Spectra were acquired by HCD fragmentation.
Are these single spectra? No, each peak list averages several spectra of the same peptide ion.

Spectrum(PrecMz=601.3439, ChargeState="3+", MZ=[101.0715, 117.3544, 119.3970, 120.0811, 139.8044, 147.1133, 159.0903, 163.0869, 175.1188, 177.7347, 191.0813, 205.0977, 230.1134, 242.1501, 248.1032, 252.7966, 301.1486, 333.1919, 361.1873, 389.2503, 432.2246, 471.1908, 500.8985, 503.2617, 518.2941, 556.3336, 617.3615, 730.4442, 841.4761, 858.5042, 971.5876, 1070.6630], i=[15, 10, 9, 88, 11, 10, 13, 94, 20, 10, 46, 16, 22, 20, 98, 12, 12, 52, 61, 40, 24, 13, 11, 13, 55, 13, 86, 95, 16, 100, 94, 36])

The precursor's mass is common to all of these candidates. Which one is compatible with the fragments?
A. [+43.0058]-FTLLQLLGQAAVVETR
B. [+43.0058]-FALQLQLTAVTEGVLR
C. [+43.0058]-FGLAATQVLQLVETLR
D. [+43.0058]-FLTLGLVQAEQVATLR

Chosen: C ([+43.0058]-FGLAATQVLQLVETLR).

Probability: 99%
Labelled peaks: 101.0715 = imm. Q, 120.0811 = imm. F, 163.0869 = a(1), 175.1188 = y(1), 191.0813 = b(1), 230.1134 = int. TQ, 242.1501 = int. LQ, 248.1032 = b(2), 301.1486 = int. ATQ, 333.1919 = a(3), 361.1873 = b(3), 389.2503 = y(3), 432.2246 = b(4), 503.2617 = b(5), 518.2941 = y(4), 617.3615 = y(5), 730.4442 = y(6), 841.4761 = y(7)-NH3, 858.5042 = y(7), 971.5876 = y(8), 1070.6630 = y(9)